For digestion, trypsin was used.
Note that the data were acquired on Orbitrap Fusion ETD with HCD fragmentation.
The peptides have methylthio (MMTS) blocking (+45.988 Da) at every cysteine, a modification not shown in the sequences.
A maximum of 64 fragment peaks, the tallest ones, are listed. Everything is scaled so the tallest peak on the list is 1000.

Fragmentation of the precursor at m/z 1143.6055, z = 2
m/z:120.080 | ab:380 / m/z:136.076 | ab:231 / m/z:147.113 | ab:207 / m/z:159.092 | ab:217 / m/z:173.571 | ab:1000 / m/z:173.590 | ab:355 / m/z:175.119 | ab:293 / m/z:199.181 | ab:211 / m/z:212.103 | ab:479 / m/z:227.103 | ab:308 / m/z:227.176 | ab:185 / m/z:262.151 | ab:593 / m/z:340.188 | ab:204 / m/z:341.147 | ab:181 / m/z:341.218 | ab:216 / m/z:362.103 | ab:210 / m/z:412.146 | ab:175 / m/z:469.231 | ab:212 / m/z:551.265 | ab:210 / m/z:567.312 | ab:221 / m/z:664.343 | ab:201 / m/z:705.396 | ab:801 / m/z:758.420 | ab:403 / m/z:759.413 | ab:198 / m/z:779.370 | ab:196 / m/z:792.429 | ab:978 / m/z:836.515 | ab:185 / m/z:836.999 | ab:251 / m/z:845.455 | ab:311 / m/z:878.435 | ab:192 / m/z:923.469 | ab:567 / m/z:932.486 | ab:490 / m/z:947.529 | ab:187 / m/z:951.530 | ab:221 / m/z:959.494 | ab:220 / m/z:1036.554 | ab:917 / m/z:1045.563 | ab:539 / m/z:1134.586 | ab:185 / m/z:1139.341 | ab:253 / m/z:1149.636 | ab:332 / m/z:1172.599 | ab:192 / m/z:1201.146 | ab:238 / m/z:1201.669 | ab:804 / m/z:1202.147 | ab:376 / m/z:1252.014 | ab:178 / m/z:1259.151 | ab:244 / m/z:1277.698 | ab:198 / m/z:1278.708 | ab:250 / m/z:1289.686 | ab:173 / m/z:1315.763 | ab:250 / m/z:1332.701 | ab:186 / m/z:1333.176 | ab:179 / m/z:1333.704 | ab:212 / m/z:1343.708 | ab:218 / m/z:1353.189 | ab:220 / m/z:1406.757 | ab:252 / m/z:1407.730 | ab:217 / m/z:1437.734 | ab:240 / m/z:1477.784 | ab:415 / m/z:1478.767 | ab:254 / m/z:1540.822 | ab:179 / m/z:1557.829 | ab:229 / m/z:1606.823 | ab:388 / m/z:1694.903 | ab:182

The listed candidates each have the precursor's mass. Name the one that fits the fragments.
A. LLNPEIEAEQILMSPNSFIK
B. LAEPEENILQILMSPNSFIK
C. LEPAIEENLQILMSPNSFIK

Candidate A. Looking at matched b and y ions, we get 13 for A, 7 for B and 8 for C.

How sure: near certain, 99%
Fragment matches: 792.429 (y7), 1036.554 (y9), 705.396 (y6), 923.469 (y8), 1477.784 (y13), 1606.823 (y14), 120.080 (imm(F)), 1149.636 (y10), 1406.757 (y12), 1278.708 (y11 isotope), 567.312 (b5), 341.218 (b3), 469.231 (int. PEIE), 199.181 (a2), 147.113 (y1), 340.188 (int. PEI), 1277.698 (y11), 227.176 (b2), 341.147 (int. NPE)